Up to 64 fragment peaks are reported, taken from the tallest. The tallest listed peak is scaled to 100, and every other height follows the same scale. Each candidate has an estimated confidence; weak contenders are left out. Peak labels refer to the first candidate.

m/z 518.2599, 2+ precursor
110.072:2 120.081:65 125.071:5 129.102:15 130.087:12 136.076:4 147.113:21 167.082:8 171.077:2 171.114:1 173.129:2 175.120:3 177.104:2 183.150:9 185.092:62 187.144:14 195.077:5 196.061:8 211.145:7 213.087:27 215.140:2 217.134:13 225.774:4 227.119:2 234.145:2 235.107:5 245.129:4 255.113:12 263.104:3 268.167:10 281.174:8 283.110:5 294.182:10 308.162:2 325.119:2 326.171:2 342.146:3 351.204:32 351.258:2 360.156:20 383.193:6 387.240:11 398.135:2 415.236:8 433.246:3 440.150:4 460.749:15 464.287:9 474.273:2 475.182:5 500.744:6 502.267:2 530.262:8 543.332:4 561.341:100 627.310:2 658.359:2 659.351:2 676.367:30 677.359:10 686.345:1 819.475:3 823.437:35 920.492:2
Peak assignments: 147.113 y1 +K, 294.182 y2 +F, 351.204 y3 +G, 464.287 y4 +L, 561.341 y5 +P, 281.174 y5^2+, 676.367 y6 +D, 823.437 y7 +F, 920.492 y8 +P, 460.749 y8^2+, 213.087 b2 +DP, 360.156 b3 +F, 475.182 b4 +D, 129.102 y1-18, 130.087 y1-17, 658.359 y6-18, 195.077 b2-18, 342.146 b3-18, 185.092 a2, 171.114 LG internal, 183.150 PL-28 internal, 211.145 PL internal, 217.134 PF-28 internal, 235.107 FD-28 internal, 245.129 PF internal, 263.104 FD internal, 268.167 PLG internal, 326.171 DPL internal, 383.193 DPLG internal, 415.236 PLGF internal, 120.081 Imm-F
Best hit: DPFDPLGFK
Match confidence: 99%
Modifications: none; Molecular formula: C50H70N10O14; Calculated mass: 1034.5073 Da; Mass error: -2.0 ppm; Explained intensity: 79%; Observed mass: 1034.505 Da; Order taken from the database: none

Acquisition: Protease for the digest: trypsin. Spectra were acquired by HCD fragmentation.